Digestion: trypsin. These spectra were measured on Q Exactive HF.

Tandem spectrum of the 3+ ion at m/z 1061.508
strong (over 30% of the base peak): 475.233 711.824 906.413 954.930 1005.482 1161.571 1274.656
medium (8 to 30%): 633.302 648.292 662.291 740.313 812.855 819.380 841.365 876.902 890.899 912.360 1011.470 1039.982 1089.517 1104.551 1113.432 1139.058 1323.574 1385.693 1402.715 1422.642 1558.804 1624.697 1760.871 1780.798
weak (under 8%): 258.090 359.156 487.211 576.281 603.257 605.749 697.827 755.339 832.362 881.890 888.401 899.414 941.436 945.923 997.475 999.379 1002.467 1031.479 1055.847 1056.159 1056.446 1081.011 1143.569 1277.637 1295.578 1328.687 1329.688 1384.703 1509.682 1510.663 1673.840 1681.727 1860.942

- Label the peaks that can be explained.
  y4 at 475.233, y5 +T at 576.281, y6 +G at 633.302, y7 +W at 819.380, y8 +S at 906.413, y9 +V at 1005.482, y10 +V at 1104.551, y11 +G at 1161.571, y12 +I at 1274.656, y13 +Q at 1402.715, y15 +GV at 1558.804, y16 +D at 1673.840, y17 +S at 1760.871, b6 at 603.257, b7 +H at 740.313, b9 +GD at 912.360, b12 +SGG at 1113.432, b13(2+) +P at 605.749, b14 +L at 1323.574, b14(2+) at 662.291, b15 +V at 1422.642, b15(2+) at 711.824, b16 +S at 1509.682, b16(2+) at 755.339, b17 +D at 1624.697, b17(2+) at 812.855, b18 +G at 1681.727, b18(2+) at 841.365, b19 +V at 1780.798, b19(2+) at 890.899, b20(2+) +Q at 954.930, b21(2+) +I at 1011.470, b22(2+) +G at 1039.982, b23(2+) +V at 1089.517, b24(2+) +V at 1139.058, y8-18 at 888.401, y11-18 at 1143.569, y13-18 at 1384.703, y13-17 at 1385.693, b18-18(2+) at 832.362, b19-18(2+) at 881.890, b20-18(2+) at 945.923, b21-18(2+) at 1002.467, b23-17(2+) at 1081.011, a14 at 1295.578, int. PC[Carbamidomethyl] at 258.090, int. VSDG at 359.156

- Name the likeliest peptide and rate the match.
  KGEGAC[Carbamidomethyl]HGDSGGPLVSDGVQIGVVSWGTPC[Carbamidomethyl]AK (0.99)

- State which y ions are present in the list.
  y4, y5, y6, y7, y8, y9, y10, y11, y12, y13, y15, y16 and y17.

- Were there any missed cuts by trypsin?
  1, C-terminal to K1.

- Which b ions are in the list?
  b6, b7, b9, b12, b13, b14, b15, b16, b17, b18, b19, b20, b21, b22, b23 and b24.